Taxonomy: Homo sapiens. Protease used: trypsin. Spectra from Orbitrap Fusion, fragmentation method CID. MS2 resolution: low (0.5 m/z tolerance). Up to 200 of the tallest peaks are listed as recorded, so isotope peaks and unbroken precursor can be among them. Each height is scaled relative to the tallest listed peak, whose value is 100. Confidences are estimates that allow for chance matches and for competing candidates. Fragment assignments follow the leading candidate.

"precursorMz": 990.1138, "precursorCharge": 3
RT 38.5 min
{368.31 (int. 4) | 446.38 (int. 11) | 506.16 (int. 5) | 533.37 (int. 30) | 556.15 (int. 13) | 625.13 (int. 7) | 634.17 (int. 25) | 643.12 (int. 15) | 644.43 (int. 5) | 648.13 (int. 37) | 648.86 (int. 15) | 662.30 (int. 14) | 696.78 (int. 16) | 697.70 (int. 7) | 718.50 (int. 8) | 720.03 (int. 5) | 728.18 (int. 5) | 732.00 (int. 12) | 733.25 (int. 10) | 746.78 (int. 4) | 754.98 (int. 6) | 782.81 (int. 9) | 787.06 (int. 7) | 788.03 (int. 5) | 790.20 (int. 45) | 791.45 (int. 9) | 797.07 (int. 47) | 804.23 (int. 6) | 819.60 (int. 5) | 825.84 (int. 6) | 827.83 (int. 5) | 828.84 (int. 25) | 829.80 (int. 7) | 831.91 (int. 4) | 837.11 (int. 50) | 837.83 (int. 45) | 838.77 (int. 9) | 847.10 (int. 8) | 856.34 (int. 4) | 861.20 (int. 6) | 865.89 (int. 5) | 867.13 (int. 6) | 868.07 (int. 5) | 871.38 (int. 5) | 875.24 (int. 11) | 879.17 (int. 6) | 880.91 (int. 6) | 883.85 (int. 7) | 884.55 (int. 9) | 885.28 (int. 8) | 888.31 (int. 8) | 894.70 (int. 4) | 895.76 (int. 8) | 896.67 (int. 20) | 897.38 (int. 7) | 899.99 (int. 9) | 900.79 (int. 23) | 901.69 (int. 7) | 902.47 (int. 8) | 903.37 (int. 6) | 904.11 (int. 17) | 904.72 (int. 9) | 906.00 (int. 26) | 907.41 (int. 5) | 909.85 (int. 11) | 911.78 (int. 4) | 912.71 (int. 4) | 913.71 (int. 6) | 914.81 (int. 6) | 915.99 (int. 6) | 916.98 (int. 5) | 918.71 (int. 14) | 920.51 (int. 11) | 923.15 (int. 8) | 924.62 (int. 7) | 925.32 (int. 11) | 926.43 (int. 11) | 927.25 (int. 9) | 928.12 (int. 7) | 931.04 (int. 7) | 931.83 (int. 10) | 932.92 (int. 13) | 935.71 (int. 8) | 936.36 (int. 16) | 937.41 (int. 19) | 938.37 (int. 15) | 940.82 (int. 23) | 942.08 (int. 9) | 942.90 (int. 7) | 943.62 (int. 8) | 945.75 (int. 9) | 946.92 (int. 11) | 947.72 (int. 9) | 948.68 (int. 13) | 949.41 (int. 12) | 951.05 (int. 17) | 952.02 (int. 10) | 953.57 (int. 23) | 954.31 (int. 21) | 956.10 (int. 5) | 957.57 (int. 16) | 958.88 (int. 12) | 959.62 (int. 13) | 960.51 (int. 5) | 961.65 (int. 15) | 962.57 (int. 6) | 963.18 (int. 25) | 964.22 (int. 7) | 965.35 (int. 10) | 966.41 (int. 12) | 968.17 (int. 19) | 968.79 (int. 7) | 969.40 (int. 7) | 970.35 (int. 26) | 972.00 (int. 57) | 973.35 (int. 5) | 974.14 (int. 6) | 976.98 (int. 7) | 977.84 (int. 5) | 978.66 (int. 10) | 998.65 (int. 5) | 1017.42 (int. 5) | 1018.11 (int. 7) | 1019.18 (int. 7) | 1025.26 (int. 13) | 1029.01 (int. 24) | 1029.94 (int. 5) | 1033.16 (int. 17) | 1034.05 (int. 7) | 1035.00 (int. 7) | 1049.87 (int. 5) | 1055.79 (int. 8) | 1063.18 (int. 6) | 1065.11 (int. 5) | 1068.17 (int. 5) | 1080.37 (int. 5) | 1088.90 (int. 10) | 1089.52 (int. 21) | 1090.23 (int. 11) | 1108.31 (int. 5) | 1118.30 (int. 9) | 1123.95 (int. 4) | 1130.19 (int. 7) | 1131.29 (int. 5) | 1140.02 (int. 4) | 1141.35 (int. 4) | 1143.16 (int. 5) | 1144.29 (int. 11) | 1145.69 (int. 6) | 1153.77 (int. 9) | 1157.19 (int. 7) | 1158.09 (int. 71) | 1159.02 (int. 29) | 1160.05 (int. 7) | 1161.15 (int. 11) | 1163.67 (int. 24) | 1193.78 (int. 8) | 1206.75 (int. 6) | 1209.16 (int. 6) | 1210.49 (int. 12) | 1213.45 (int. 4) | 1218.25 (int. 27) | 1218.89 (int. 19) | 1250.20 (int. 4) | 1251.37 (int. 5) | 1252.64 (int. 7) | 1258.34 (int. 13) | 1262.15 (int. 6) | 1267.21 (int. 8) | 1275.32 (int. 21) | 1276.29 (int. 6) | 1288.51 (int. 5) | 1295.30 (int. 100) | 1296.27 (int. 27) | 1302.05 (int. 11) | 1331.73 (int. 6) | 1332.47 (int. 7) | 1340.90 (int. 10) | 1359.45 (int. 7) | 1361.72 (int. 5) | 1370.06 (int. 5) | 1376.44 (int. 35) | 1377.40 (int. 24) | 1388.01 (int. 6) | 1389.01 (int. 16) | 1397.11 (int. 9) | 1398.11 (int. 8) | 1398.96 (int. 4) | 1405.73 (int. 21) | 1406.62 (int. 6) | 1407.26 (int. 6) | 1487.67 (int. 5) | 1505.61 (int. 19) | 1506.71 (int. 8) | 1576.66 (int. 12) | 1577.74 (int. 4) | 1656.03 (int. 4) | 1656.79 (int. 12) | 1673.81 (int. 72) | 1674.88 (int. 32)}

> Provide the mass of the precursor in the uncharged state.
(m/z − 1.00728) × 3 = 2967.320 Da.

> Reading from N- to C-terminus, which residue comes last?
Arginine [R].

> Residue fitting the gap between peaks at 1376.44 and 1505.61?
That is a gap of 129.17, so it matches glutamate (E) (residue mass 129.04).

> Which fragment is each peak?
b2: 556.15
b3: 643.12
b8++: 648.13
y6: 662.30
b9++: 696.78
y8: 790.20
b11++: 797.07
y16++: 837.11
b12++: 847.10
y17++: 906.00
b14++: 968.17
y18++: 970.35
b15++: 1025.26
y10: 1033.16
y10 isotope: 1034.05
b17++: 1118.30
b18++: 1153.77
b7: 1158.09
b7 isotope: 1159.02
y21++: 1163.67
b19++: 1218.25
y12: 1275.32
y12 isotope: 1276.29
b8: 1295.30
b8 isotope: 1296.27
b22++: 1340.90
y13: 1376.44
y13 isotope: 1377.40
y14: 1505.61
y14 isotope: 1506.71
y15: 1576.66
y15 isotope: 1577.74
y16: 1673.81
y16 isotope: 1674.88

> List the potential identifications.
(+229.16)-YYSPC(+57.02)EEHPAETNQNEGAESGTIR
Chance of being right: 99%
Other candidates: none

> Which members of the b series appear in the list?
b2, b3, b7, b8, b9, b11, b12, b14, b15, b17, b18, b19 and b22.

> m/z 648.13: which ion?
Peak m/z 648.13 -> b8++: the first 8 residues (YYSPCEEH), charge 2+.